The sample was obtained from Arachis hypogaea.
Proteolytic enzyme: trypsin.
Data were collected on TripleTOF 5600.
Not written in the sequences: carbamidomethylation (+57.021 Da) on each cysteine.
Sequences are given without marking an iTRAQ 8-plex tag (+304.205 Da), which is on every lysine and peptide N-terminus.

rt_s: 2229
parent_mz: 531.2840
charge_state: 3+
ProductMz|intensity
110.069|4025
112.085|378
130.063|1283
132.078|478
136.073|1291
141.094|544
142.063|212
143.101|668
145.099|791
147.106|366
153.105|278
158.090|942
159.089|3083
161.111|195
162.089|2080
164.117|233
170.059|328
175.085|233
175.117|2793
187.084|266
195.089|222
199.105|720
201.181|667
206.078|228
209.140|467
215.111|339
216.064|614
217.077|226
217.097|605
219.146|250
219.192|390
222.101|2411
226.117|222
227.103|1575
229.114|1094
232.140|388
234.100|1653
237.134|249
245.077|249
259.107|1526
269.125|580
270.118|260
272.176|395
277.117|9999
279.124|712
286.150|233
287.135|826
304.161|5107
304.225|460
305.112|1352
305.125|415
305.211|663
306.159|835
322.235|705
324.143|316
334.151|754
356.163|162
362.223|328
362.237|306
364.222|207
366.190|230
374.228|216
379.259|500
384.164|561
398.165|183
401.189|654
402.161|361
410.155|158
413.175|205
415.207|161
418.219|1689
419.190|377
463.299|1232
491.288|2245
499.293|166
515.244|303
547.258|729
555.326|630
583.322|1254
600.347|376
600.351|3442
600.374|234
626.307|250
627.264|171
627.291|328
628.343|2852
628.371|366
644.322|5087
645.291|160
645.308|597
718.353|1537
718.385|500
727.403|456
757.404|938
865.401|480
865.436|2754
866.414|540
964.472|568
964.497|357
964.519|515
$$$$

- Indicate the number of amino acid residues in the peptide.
  9 residues long.

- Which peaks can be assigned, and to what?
  - 110.069: immonium H
- 158.090: y1-NH3
- 159.089: immonium W
- 175.117: y1
- 286.150: y2-H2O
- 287.135: y2-NH3
- 304.161: y2
- 305.211: intact tag
- 402.161: y3-NH3
- 419.190: y3
- 463.299: a1
- 491.288: b1
- 515.244: y4-NH3
- 600.351: a2
- 628.343: b2
- 718.353: y5
- 865.436: y6
- 964.497: y7

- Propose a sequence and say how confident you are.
  WHVFWLDER, 0.99

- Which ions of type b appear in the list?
  b1 and b2.

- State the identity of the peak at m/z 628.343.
  m/z 628.343 represents b2, namely the first 2 residues (WH), charge 1+.